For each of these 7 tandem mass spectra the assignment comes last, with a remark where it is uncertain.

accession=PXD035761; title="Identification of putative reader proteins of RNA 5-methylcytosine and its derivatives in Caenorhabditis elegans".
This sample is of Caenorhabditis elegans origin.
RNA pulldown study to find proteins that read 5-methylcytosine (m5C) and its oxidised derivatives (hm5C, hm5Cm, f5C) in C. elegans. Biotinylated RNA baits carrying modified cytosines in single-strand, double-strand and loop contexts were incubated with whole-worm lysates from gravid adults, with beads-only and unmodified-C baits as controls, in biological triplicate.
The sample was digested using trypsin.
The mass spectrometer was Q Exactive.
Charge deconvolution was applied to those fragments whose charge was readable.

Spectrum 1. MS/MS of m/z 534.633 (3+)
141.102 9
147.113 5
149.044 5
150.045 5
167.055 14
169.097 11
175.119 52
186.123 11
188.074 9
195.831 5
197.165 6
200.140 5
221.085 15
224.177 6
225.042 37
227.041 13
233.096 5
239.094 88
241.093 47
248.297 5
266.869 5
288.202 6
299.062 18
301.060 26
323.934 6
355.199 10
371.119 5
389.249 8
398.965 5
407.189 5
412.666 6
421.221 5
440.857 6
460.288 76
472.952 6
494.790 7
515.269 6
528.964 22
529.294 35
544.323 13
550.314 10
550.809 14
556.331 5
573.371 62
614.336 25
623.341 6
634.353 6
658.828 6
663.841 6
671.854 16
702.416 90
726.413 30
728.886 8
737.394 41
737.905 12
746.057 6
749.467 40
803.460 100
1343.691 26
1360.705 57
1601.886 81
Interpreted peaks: {"y1 +R": 175.119, "y2 +L": 288.202, "y3 +T": 389.249, "y4 +A": 460.288, "y5 +L": 573.371, "y6 +E": 702.416, "y7 +T": 803.460, "y8 2+ +K(cam)": 494.790, "y10 2+ +EQ": 623.341, "y11 +D": 1360.705, "y12 2+ +L": 737.394, "b8 2+": 515.269, "y3-H2O 2+": 186.123, "y10-H2O 2+": 614.336, "y11-H2O 2+": 671.854, "y12-NH3 2+": 728.886, "b2-H2O": 224.177, "parent": 1601.886, "internal K(cam)TEL": 529.294}
ID: KLDEQK(cam)TELATLR
Probability correct: 0.70
Other contenders: other (confidence 0.30)

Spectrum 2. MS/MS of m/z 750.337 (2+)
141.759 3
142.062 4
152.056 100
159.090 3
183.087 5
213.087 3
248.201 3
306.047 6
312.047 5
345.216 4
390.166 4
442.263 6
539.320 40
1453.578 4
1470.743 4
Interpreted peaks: {"y3 +PTK": 345.216, "y4 +P": 442.263, "y5 +P": 539.320, "b2 +DP": 213.087, "internal PYE": 390.166}
ID: DPYEYYEPPPTK isolated at M+1
Probability correct: 0.80
Other contenders: other (confidence 0.20)

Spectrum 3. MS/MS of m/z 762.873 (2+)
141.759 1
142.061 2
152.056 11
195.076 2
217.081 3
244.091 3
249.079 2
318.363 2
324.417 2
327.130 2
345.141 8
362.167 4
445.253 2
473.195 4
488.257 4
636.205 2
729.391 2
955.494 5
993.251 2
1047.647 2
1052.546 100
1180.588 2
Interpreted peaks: {"y4": 488.257, "y6 +LQ": 729.391, "y8 +PE": 955.494, "y9 +P": 1052.546, "b2 +TN(deam)": 217.081, "b3 +Q": 345.141, "b4 +Q": 473.195, "b3-H2O": 327.130, "internal N(deam)Q": 244.091}
ID: TN(deam)QQPPELQAQNR
Probability correct: 0.95
Matched intensity: 79% | Order not shown by the fragments: T1-N2, P6-E7, L8-Q9, A10-R13

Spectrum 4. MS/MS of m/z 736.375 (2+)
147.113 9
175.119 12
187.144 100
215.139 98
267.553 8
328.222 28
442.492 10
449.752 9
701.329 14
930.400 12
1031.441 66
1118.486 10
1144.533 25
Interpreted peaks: {"y1 +R": 175.119, "y5": 701.329, "y7 +NN(deam)": 930.400, "y8 +T": 1031.441, "y9 +I": 1144.533, "b2 +TI": 215.139, "b3 +L": 328.222, "a2": 187.144}
ID: TILITNN(deam)FYTDR
Probability correct: 0.65
Other contenders: TILITN(deam)NFYTDR (confidence 0.30)
The site of the modification is ambiguous.

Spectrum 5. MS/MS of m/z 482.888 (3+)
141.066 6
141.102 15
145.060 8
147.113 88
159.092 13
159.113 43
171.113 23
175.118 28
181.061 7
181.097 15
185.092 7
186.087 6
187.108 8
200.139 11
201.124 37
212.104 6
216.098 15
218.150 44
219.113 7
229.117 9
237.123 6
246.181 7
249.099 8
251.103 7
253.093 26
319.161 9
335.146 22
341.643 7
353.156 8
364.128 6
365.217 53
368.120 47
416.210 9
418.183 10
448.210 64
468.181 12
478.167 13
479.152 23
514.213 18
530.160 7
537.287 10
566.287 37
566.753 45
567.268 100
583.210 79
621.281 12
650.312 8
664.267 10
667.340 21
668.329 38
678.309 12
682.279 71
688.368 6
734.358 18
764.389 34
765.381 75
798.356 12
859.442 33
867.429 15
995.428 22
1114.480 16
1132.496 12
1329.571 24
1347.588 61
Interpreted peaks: {"y1 +K": 147.113, "y2 +A": 218.150, "y3 +F": 365.217, "y5 +SN(deam)": 567.268, "y6 +T": 668.329, "y7 +P": 765.381, "y9 +DD": 995.428, "y10 +H": 1132.496, "y10 2+": 566.753, "y12 +SQ": 1347.588, "b2 +VS": 187.108, "b6": 682.279, "b6 2+": 341.643, "y2-H2O": 200.139, "y2-NH3": 201.124, "y6-H2O": 650.312, "y10-H2O": 1114.480, "y12-H2O": 1329.571, "b6-H2O": 664.267, "a2": 159.113, "internal SQ": 216.098, "internal FA": 219.113, "internal HD": 253.093, "internal SQH-H2O": 335.146, "internal SQH": 353.156, "internal HDD": 368.120, "internal SQHD": 468.181}
ID: VSQHDDPTSN(deam)FAK
Probability correct: 0.95
Matched intensity: 60% | Order not shown by the fragments: S9-N10

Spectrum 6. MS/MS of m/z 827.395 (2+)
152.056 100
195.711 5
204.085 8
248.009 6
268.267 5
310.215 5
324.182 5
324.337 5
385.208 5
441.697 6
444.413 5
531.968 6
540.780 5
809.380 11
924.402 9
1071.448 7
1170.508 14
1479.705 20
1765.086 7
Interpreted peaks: {"y8": 809.380, "y9 +N(deam)": 924.402, "y10 +M(ox)": 1071.448, "y11 +V": 1170.508, "y14 +PLV": 1479.705, "b4": 385.208}
ID: SSPLVVM(ox)N(deam)GFGDGTQK
Probability correct: 0.90
Matched intensity: 29% | Order not shown by the fragments: P3-L4, G9-K16

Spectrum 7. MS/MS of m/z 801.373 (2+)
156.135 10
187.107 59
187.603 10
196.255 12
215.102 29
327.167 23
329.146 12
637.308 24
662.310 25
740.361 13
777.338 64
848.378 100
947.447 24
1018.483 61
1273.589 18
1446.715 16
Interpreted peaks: {"y6": 662.310, "y7 +N(deam)": 777.338, "y8 +A": 848.378, "y9 +V": 947.447, "y10 +A": 1018.483, "y13 +PSA": 1273.589, "y13 2+": 637.308, "b2 +DV": 215.102, "b3 +N": 329.146, "a2": 187.107, "internal PSAA": 327.167}
ID: DVNPSAAVAN(deam)GQNSEK
Probability correct: 0.90
Matched intensity: 88% | Order not shown by the fragments: D1-V2, P4-A6, G11-K16